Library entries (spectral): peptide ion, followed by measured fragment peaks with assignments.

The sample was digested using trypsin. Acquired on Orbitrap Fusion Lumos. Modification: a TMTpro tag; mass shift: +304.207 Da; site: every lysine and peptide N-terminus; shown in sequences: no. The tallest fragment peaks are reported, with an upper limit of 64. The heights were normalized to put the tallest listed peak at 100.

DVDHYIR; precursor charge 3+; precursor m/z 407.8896
110.071 69 Imm-H
136.076 9 Imm-Y
175.119 32 y1
226.819 30
236.067 6
249.160 11 int(YI-CO)
253.093 8 int(DH)
265.125 7
271.177 8 y2-NH3
273.135 7 int(HY-CO)
277.155 5 int(YI)
288.202 27 y2
294.666 36 y4^2+
301.130 7 int(HY)
305.215 8 tag ion
322.241 6
334.661 6
343.175 5 y5-H2O^2+
348.256 4
352.182 12 y5^2+
372.205 4
386.202 14 b4^2+
392.709 8 y6-H2O^2+
401.714 12 y6^2+
401.887 8 precursor-H2O^3+
416.157 7 int(DHY)
420.242 84 b1
434.240 9 y3-NH3
451.266 100 y3
491.315 7 a2
519.310 18 b2
525.761 2
531.761 2
534.270 4
545.315 2
562.352 3
571.298 4 y4-NH3
588.325 56 y4
633.334 3
634.337 77 b3
685.342 6 y5-H2O
686.327 3 y5-NH3
687.998 2
703.351 28 y5
713.336 3
745.370 3
745.446 2
771.390 3 b4
784.412 6 y6-H2O
802.420 16 y6
899.436 4
917.448 10
985.246 2
1028.890 2
Certainty: 0.99

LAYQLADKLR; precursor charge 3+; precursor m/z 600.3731
226.810 3
226.825 10
230.169 14
265.155 2
288.202 3 y2
305.213 13 tag ion
306.222 3
323.224 6
330.675 2
360.755 16 y3^2+
366.194 4
388.286 7
390.303 4 a1
418.298 14 b1
424.287 5
430.715 7
451.319 18
452.283 13
461.925 3
489.334 15 b2
523.318 11
529.304 4
561.370 3
564.403 12
565.387 9
591.401 2
608.412 3
636.402 14
652.398 11 b3
677.485 8
691.410 8 y9^2+
720.501 7 y3
747.947 6 b8-NH3^2+
748.522 8
749.485 13
756.458 5 b8^2+
780.458 12 b4
785.473 6
813.982 9
819.487 27
820.485 36
822.494 100
906.566 8 y5
970.632 5
1019.650 8 y6
1038.662 24
1042.670 66
1044.685 7
1079.603 8 b7
1130.690 3 y7-NH3
1147.710 4 y7
1155.654 2
1226.691 5
1310.770 8 y8
1381.807 11 y9
1414.813 5
1476.826 16
1480.826 15
1484.846 6
1488.865 45
1490.860 25
1504.831 2
1509.833 5
1516.863 8
Certainty: 0.99

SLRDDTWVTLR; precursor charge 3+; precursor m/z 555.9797
175.119 37 y1
213.633 3
215.139 8 int(TL)
226.117 6
226.813 35
226.830 36
230.170 5
239.719 4
253.163 4
271.175 5 y2-NH3
288.204 6 y2
305.215 7 tag ion
323.225 10
372.225 9 y3-NH3
388.286 5
388.731 7 b4^2+
389.250 13 y3
392.247 12 b1
395.711 6
397.738 11
410.255 11
420.242 13
431.229 5
446.246 51 b5^2+
451.319 27
467.221 14
488.319 24 y4
496.769 13 b6^2+
505.335 5 b2
522.357 6
541.306 12
549.976 13 precursor-H2O^3+
575.812 8
589.809 26 b7^2+
625.344 13
639.344 13 b8^2+
664.352 7
667.859 6
674.400 16 y5
680.863 14 b9-H2O^2+
681.352 21 b9-NH3^2+
689.867 12 b9^2+
744.383 17
752.897 61
754.902 42
755.904 100
770.404 12
775.445 56 y6
874.457 8 b5-NH3
890.471 16 y7
935.391 10
1005.500 16 y8
1144.578 7 y9-NH3
1179.613 4
1257.669 7
1574.679 5
Certainty: 0.99

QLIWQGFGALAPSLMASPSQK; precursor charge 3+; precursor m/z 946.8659
120.081 11 Imm-F
185.091 7 int(PS)
226.812 25
226.828 63
262.118 6 int(GFG)
280.165 15 int(PSL-H2O)
298.175 17 int(PSL)
305.215 8 tag ion
315.145 13 int(WQ)
372.167 7 int(WQG)
382.235 14 y4^2+
418.297 13
423.263 18
429.215 8 int(PSLM)
430.946 6
433.272 6 b1
438.157 5
451.319 25 y1
477.104 7
487.292 14
515.804 58
531.384 7
546.355 23 b2
575.340 6
579.376 13 y2
589.337 11
617.849 56 y9-H2O^2+
653.368 20
659.440 97 b3
666.411 13 y3
745.455 13 y4-H2O
763.461 100 y4
779.495 8
812.493 7
845.521 25 b4
850.489 43 y5
921.533 23 y6
937.490 9
973.577 33 b5
1030.600 25 b6
1052.570 18 y7
1113.743 12
1177.667 13 b7
1234.687 9 b8
1305.724 21 b9
1342.773 8
1349.740 33 y10
1418.811 22 b10
1490.854 8
1733.093 6
Certainty: 0.99